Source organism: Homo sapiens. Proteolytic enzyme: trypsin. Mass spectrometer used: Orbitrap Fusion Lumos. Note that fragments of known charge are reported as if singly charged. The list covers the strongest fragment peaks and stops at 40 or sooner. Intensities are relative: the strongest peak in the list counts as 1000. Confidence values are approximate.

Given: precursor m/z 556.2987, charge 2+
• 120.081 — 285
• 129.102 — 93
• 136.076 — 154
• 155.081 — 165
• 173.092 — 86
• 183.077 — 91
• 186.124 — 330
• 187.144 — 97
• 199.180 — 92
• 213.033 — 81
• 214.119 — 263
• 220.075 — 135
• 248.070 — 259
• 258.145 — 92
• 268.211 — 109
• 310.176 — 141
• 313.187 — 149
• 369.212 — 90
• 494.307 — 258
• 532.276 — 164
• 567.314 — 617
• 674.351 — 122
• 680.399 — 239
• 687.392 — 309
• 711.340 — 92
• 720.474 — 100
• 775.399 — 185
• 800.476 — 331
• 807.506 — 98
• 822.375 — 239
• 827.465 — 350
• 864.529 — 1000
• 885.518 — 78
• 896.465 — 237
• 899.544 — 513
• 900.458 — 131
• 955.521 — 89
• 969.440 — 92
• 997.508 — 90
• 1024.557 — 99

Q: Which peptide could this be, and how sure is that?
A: SC(cam)GSLLPELK(+8)
Certainty: 0.99

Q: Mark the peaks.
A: 220.075 -> a2 | 248.070 -> b2 | 258.145 -> int. GSL | 268.211 -> y2 | 494.307 -> y4 | 720.474 -> y6 | 807.506 -> y7 | 864.529 -> y8 | 1024.557 -> y9

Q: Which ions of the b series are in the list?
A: b2.

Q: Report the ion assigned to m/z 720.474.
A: The signal at m/z 720.474 corresponds to y6, namely the last 6 residues (LLPELK), charge 1+.

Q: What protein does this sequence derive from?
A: Leucine-rich PPR motif-containing protein, mitochondrial (LRPPRC, P42704), residues 129 to 138.

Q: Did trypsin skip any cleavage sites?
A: None present.